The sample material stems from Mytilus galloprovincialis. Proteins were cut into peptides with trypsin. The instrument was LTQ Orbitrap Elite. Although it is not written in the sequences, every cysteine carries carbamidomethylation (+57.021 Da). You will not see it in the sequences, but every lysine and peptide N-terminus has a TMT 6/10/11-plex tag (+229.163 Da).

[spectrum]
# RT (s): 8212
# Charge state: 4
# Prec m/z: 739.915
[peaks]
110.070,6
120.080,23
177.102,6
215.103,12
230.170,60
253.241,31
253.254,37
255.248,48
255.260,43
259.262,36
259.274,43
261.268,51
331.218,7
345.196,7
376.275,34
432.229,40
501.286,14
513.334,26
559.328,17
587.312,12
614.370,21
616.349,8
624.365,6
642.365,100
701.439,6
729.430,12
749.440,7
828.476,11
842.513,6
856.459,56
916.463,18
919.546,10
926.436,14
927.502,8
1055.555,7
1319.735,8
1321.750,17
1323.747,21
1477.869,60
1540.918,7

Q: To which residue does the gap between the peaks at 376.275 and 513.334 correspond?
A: Between the peaks lies a gap of 137.059, matching histidine (H), for which the residue mass is 137.059.

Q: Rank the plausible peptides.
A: DSPLVDAAGFVDVDKNTLQHK (secure)

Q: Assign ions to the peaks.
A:
376.28 y1
513.33 y2
1540.92 y9
828.48 y10^2
345.20 b1
432.23 b2
642.37 b4
856.46 b6
927.50 b7
1055.56 b9
501.29 a3
614.37 a4
110.07 immonium H
120.08 immonium F
230.17 intact tag
Another precursor seems to contribute: TLDGILMEK/2 at m/z 739.44, with b3 559.33, b4 616.35, b5 729.43, y4 749.44, b6 842.51, y6 919.55